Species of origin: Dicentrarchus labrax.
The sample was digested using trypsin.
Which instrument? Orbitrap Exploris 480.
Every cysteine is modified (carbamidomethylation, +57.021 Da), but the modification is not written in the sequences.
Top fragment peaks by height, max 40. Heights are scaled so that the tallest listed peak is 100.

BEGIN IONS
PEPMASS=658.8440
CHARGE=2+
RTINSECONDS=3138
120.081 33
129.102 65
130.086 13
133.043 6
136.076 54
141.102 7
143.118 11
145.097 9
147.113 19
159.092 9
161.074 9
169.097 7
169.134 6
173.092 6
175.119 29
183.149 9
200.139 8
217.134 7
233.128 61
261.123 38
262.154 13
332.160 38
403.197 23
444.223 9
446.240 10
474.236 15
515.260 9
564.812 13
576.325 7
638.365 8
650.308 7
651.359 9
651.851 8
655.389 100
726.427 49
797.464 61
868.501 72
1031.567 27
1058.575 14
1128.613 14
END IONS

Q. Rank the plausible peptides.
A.
* GMPYAAAPVGNLR, probability 99%

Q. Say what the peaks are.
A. [(175.12, "y(1)"), (655.39, "y(6)"), (726.43, "y(7)"), (797.46, "y(8)"), (868.50, "y(9)"), (1031.57, "y(10)"), (1128.61, "y(11)"), (564.81, "y(11)^2"), (638.37, "y(6)-NH3"), (161.07, "a(2)"), (141.10, "internal AP-CO"), (169.10, "internal AP"), (233.13, "internal PY-CO"), (261.12, "internal PY"), (332.16, "internal PYA"), (403.20, "internal PYAA"), (474.24, "internal PYAAA"), (136.08, "Y immonium")]

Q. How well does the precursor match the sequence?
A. The calculated m/z comes out at 658.8426, for an error of +2.1 ppm.

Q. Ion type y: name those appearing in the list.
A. y1, y6, y7, y8, y9, y10 and y11.

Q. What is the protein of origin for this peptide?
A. Carboxylic ester hydrolase (si:ch211-71n6.4, A0A8C4HAL4), residues 97 to 109.

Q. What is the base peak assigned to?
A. The ion at m/z 655.389 is y(6), corresponding to the last 6 residues (PVGNLR), charge 1+.